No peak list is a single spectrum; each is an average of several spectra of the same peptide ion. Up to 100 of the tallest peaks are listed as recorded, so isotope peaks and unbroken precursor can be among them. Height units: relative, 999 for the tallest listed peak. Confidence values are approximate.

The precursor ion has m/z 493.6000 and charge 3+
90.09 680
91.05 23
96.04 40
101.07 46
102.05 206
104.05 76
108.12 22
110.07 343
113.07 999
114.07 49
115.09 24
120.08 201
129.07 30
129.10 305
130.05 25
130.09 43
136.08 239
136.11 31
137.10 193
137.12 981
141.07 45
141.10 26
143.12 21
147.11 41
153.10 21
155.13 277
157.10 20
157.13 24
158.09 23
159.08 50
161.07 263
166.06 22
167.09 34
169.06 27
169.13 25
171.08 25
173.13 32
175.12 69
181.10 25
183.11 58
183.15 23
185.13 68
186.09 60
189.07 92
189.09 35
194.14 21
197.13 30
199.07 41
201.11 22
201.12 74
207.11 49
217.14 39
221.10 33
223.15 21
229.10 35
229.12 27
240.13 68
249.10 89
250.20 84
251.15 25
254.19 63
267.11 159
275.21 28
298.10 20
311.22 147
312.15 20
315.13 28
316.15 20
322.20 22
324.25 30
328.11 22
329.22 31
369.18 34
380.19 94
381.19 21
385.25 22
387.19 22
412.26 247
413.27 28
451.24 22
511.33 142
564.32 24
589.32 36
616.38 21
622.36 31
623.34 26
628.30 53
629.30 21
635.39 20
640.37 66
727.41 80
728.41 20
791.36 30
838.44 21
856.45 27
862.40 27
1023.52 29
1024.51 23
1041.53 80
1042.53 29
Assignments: 155.13 y1 | 254.19 y2 | 311.22 y3 | 412.26 y4 | 511.33 y5 | 640.37 y6 | 727.41 y7 | 856.45 y8 | 1041.53 y10 | 589.32 y11^2 | 189.07 b2 | 623.34 b6 | 137.12 y1-H2O | 622.36 y6-H2O | 838.44 y8-H2O | 1023.52 y10-H2O | 1024.51 y10-NH3 | 161.07 a2 | 315.13 internal-GQE | 316.15 internal-SEV | 322.20 internal-K[Label:13C(6)15N(2)]GQ | 387.19 internal-EVTG | 451.24 internal-K[Label:13C(6)15N(2)]GQE | 101.07 Imm-Q | 102.05 Imm-E | 104.05 Imm-M | 413.27 y4 iso1 | 728.41 y7 iso1 | 1042.53 y10 iso1
Leading candidate: GMLK[Label:13C(6)15N(2)]GQESEVTGVK[Label:13C(6)15N(2)]
Certainty: 0.99
Alternative assignments: none close
Molecular formula: C49[13C]12H107N13[15N]4O22S; Intensity explained: 37%; Residues whose order the peaks leave open: G1-M2, G5-Q6

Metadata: The sample is from Escherichia coli. MS/MS fragmentation: HCD.